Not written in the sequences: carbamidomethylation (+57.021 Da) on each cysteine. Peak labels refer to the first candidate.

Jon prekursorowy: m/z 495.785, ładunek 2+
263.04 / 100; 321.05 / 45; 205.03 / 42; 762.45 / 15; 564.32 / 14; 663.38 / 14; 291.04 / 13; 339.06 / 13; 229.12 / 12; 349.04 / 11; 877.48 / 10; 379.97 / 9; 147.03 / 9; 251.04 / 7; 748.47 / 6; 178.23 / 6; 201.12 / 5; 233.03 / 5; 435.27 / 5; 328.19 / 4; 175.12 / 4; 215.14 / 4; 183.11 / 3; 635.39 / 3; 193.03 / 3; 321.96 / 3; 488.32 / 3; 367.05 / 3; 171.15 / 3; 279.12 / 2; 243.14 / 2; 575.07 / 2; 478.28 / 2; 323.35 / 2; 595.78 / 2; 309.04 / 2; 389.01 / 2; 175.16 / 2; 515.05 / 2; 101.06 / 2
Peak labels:
  175.12 y1
  435.27 y3
  564.32 y4
  663.38 y5
  762.45 y6
  877.48 y7
  229.12 b2
  328.19 b3
  201.12 a2
Best match: LDVVEFLR, 99%
Molecular formula: C46H75N11O13; Monoisotopic mass: 989.5546 Da; Bond coverage: 6 of 7; Protein: DNA mismatch repair protein (PBANKA_1105100, A0A509ALY4); Residues: 644-651; Protein's organism: Plasmodium berghei; Order not fixed by the main ion series: F6-L7

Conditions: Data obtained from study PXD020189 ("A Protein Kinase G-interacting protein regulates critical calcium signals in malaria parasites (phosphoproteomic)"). The origin of the sample is Plasmodium berghei ANKA. Recorded for this sample: strain: ANKA. Enzyme: trypsin. Spectra were acquired on Orbitrap Fusion Lumos.